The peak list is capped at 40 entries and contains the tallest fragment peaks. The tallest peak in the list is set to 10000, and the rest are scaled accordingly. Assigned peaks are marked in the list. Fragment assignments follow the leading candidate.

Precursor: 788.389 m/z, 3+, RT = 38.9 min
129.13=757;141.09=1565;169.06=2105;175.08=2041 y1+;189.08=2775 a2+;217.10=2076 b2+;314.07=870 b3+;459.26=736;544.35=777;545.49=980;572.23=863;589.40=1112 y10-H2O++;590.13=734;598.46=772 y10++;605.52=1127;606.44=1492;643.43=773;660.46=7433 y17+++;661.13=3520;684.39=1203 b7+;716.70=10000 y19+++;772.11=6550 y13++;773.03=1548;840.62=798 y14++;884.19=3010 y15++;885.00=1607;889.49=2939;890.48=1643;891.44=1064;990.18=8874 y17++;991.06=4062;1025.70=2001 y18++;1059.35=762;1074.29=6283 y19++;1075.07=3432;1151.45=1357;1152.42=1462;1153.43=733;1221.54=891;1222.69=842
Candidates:
#1 SEPAPDSHPHLSPEALGYFRR (probable)
Mods: none; Elemental formula: C105H155N31O32; Matched intensity: 60%; Bond coverage: 8 of 20; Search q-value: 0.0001; Source protein: Nucleolar protein 9 (NOP9, Q86U38); Order taken from the database: S1-E2, P5-D6, P9-L11, S12-R20

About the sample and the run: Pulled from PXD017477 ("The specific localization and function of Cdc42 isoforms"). The biological source of the sample is Homo sapiens. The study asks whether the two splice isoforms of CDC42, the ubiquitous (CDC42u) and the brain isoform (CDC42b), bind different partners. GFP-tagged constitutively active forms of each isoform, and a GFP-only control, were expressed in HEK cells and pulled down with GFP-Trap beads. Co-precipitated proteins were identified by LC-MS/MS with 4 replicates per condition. Recorded for this sample: strain: HEK; material: cell lysate; extract: GFP-Trap immunoprecipitation, on-bead trypsin/LysC digest; time: 2 days after transfection. The enzyme used for digestion was trypsin. For these measurements the instrument was Orbitrap Fusion and fragmentation was done by HCD. Expect fragment mass errors of up to 0.5 m/z.